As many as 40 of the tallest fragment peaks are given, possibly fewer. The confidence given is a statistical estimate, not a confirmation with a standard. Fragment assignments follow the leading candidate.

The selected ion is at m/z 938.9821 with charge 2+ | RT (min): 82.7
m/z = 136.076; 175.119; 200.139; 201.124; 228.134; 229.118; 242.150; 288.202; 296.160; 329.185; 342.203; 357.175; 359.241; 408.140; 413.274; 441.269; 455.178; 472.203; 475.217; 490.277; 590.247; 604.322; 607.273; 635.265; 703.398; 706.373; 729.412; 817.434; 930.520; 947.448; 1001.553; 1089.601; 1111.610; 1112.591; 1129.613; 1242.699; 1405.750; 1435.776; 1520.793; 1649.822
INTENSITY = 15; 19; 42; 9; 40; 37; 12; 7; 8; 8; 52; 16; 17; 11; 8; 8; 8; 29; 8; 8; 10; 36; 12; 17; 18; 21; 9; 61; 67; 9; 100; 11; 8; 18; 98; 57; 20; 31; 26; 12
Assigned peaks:
  175.119 y1 +R
  288.202 y2 +L
  359.241 y3 +A
  490.277 y4 +M
  604.322 y5 +N
  703.398 y6 +V
  817.434 y7 +N
  930.520 y8 +L
  1001.553 y9 +A
  1129.613 y10 +Q
  1242.699 y11 +L
  1405.750 y12 +Y
  1520.793 y13 +D
  1649.822 y14 +E
  228.134 b2 +NL
  357.175 b3 +E
  472.203 b4 +D
  635.265 b5 +Y
  947.448 b8 +LQA
  1112.591 y10-NH3
  455.178 b4-NH3
  200.139 a2
  329.185 a3
  607.273 a5
  242.150 internal LQ
  408.140 internal EDY
  136.076 immonium Y
Best candidate: NLEDYLQALNVNMALR
Assignment confidence: 0.99
Lower-ranked matches: none found
Chemical formula: C81H133N23O26S; Monoisotopic mass: 1875.9513 Da; Explained intensity: 78%; Bonds covered: 14 of 15; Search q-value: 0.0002; Organism: Bos taurus

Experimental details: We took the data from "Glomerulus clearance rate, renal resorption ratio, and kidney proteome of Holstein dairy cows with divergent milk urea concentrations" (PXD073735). The sample comes from Bos taurus. Conditions of this sample: strain: German Holstein; material: kidney cortex and medulla; medium: total mixed ration, 15% crude protein. Digestion of the proteins employed trypsin. What were the spectra measured on? Q Exactive HF.